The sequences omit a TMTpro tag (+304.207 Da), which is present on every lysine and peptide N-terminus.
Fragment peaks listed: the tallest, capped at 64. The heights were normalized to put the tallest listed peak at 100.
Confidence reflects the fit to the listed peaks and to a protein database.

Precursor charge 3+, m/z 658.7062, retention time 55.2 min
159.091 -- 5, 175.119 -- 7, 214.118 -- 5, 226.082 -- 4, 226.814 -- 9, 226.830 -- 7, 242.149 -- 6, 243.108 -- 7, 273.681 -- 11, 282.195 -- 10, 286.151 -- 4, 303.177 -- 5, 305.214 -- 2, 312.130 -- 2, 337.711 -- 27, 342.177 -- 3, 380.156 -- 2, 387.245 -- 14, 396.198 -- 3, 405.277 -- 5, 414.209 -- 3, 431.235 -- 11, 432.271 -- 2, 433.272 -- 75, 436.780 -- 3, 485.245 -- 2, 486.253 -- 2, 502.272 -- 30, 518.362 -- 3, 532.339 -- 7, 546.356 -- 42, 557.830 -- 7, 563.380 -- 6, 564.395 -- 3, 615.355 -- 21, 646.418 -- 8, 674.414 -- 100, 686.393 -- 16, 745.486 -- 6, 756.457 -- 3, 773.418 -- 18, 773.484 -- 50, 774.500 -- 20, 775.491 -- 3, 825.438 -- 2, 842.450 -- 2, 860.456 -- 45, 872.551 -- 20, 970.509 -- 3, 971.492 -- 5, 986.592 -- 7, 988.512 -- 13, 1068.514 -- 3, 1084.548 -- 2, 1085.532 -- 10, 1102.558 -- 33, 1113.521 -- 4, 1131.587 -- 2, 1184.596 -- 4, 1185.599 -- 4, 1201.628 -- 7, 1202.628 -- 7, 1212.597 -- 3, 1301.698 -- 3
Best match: QLQVVNQSSALAQQR - secure, 99%
Molecular formula: C77[13C]7H145N25[15N]2O27
Theoretical neutral mass: 1973.0979 Da
Precursor error: -0.6 ppm
Matched intensity: 79%
Cleavages seen: 14 of 14
Source protein: Phospholipase D family protein (Bd1516, Q6MMV7)
Protein positions: 110-124
Taxon: Bdellovibrio bacteriovorus
Precursor neutral mass: 1973.097 Da
Residues whose order the peaks leave open: none
Annotated peaks: 175.119 is y1; 303.177 is y2; 431.235 is y3; 502.272 is y4; 615.355 is y5; 686.393 is y6; 773.418 is y7; 860.456 is y8; 988.512 is y9; 1102.558 is y10; 1201.628 is y11; 433.272 is b1; 546.356 is b2; 674.414 is b3; 773.484 is b4; 872.551 is b5; 986.592 is b6; 286.151 is y2-NH3; 414.209 is y3-NH3; 485.245 is y4-NH3; 842.450 is y8-H2O; 970.509 is y9-H2O; 971.492 is y9-NH3; 486.253 is y9-NH3^2+; 1084.548 is y10-H2O; 1085.532 is y10-NH3; 1184.596 is y11-NH3; 756.457 is b4-NH3; 405.277 is a1; 518.362 is a2; 646.418 is a3; 745.486 is a4; 214.118 is internal VN; 242.149 is internal LQ; 243.108 is internal NQ; 342.177 is internal VNQ; 305.214 is cleaved tag; 1185.599 is y11-NH3 isotope; 1202.628 is y11 isotope

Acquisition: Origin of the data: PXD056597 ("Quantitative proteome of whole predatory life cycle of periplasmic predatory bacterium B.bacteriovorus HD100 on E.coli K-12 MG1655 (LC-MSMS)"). The biological material was derived from Bdellovibrio bacteriovorus HD100. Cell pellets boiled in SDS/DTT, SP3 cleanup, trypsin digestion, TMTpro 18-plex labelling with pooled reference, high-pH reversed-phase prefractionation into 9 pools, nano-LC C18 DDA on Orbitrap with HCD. Conditions of this sample: strain: HD100 and K-12 MG1655; material: cell pellet; genotype: wild type; medium: Ca/HEPES buffer. Protease for the digest: trypsin. MS used: Orbitrap Fusion Lumos.